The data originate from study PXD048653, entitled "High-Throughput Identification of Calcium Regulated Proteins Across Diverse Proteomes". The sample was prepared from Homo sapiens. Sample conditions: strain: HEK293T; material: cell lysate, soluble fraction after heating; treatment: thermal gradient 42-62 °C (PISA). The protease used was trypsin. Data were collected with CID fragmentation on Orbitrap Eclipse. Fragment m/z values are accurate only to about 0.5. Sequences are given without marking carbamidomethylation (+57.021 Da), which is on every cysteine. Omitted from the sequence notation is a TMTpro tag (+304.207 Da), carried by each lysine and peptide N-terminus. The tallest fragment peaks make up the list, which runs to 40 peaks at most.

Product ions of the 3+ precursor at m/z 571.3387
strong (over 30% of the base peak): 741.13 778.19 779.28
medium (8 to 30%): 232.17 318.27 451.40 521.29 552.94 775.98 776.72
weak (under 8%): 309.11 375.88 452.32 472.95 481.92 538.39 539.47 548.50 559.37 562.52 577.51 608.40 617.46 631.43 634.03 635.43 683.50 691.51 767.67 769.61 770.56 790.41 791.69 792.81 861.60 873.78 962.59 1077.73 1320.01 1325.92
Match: GMDKLIVDGR [0.99]
Mods: only the fixed ones | Calculated mass: 1710.9948 Da | Precursor error: -0.3 ppm | Bond coverage: 8 of 9 | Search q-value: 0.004 | Protein's organism: Homo sapiens | Neutral mass: 1710.994 Da
Matched peaks:
b8++: 741.13
y2: 232.17
b4++: 521.29
y7++: 552.94
y9+++: 451.40
b6++: 634.03
b3: 608.40
b9++: 769.61
b7++: 683.50
y5: 559.37
b5++: 577.51